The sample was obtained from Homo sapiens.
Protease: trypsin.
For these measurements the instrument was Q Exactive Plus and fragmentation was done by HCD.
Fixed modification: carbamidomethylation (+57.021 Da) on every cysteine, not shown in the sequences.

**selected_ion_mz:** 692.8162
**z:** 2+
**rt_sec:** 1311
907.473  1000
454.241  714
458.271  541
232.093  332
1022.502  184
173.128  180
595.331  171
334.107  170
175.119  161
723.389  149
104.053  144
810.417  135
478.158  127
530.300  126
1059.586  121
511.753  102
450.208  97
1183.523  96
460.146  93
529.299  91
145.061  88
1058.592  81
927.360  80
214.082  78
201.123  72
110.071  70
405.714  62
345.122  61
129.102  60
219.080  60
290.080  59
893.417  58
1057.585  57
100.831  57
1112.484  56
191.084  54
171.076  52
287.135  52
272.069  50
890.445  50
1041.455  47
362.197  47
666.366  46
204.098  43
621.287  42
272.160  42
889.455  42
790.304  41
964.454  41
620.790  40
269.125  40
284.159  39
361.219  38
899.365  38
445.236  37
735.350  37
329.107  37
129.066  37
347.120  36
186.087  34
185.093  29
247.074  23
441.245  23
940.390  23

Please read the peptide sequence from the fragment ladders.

Precursor neutral mass is 1383.618 Da (m/z 692.8162, charge state 2+).

y ions read from the C-terminal end; the starting point is water plus a proton (19.018):
y1 175.119: +156.101 = R
y3 361.219: +186.100 = a gap (could be S + V, in either order)
y4 458.271: +97.052 = P
y5 595.331: +137.060 = H
y6 666.366: +71.035 = A
y7 723.389: +57.023 = G
y8 810.417: +87.028 = S
y9 907.473: +97.056 = P
y10 1022.502: +115.029 = D
Subtracting the last y ion from MH+: 362.12 = residues not identified by this step

b series, read from the N-terminus, beginning at a proton (1.007):
b2 145.061: +144.054 = a gap (could be G + S, in either order)
b3 232.093: +87.032 = S
b5 478.158: +246.065 = a gap (could be D + M, in either order)
b ion 790.304: +312.146 = residues not identified by this step
b ion 927.360: +137.056 = H

Joining the ladders at b 232.093 and y 1022.502: 131.04 = M

So far the sequence reads [144.054]SMDPSGAHP[186.100]R, with masses in place of the unread parts.

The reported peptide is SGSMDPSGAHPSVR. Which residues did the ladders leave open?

Gap 144.054 -> SG (144.053)
Gap 186.100 -> SV (186.100)
The whole peptide comes to 1383.620 Da, against 1383.618 measured.

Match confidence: 0.99
Fragment ions:
m/z 175.119: y1
m/z 361.219: y3
m/z 458.271: y4
m/z 595.331: y5
m/z 666.366: y6
m/z 723.389: y7
m/z 362.197: y7²⁺
m/z 810.417: y8
m/z 405.714: y8²⁺
m/z 907.473: y9
m/z 454.241: y9²⁺
m/z 1022.502: y10
m/z 511.753: y10²⁺
m/z 620.790: y12²⁺
m/z 145.061: b2
m/z 232.093: b3
m/z 478.158: b5
m/z 790.304: b9
m/z 927.360: b10
m/z 441.245: y4-NH3
m/z 889.455: y9-H2O
m/z 890.445: y9-NH3
m/z 445.236: y9-H2O²⁺
m/z 214.082: b3-H2O
m/z 345.122: b4-H2O
m/z 460.146: b5-H2O
m/z 204.098: a3
m/z 899.365: a10
m/z 129.066: int(GA)
m/z 185.093: int(PS)
m/z 191.084: int(SM-CO)
m/z 219.080: int(SM)
m/z 247.074: int(MD)
m/z 284.159: int(PSV)
m/z 334.107: int(SMD)
m/z 450.208: int(PSGAH)
m/z 104.053: Imm-M
m/z 110.071: Imm-H
m/z 621.287: y12²⁺+i